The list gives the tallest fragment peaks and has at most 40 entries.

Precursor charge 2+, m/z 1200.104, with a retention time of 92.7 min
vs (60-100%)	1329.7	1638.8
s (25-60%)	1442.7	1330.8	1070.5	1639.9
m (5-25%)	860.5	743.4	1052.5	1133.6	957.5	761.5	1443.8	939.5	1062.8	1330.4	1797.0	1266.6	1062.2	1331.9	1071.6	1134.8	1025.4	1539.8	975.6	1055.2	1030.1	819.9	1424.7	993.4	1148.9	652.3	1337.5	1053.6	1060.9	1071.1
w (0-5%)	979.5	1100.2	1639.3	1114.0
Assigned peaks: y8 at 860.5; y9 at 975.6; y10 at 1062.8; y11 at 1133.6; y13 at 1329.7; y14 at 1442.7; y16 at 1638.8; y16++ at 819.9; y18 at 1797.0; b7 at 761.5; b9 at 957.5; b10 at 1070.5; b12 at 1266.6; b13 at 1337.5; b15 at 1539.8; b7-H2O at 743.4; b9-H2O at 939.5; b10-H2O at 1052.5; b10-H2O iso1 at 1053.6; y11 iso1 at 1134.8; y14 iso1 at 1443.8
Assignment: VLEC(cam)TGTPVLPVASDPTADITSR (90%)
Modifications: carbamidomethylation on C4; Chemical formula: C102H171N27O37S; Calculated mass: 2398.2050 Da; Bonds covered: 8 of 22; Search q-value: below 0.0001; Organism: Prymnesium parvum

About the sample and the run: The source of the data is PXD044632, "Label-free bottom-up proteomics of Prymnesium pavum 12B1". The specimen is from Prymnesium parvum. Experimental condition: strain: 12B1; material: lyophilized cell pellet; extract: tryptic peptides (urea/SDS lysate). Cleaved with trypsin. Data were collected with CID fragmentation on Orbitrap Fusion. Fragments were measured at unit resolution, so match them within 0.5 m/z.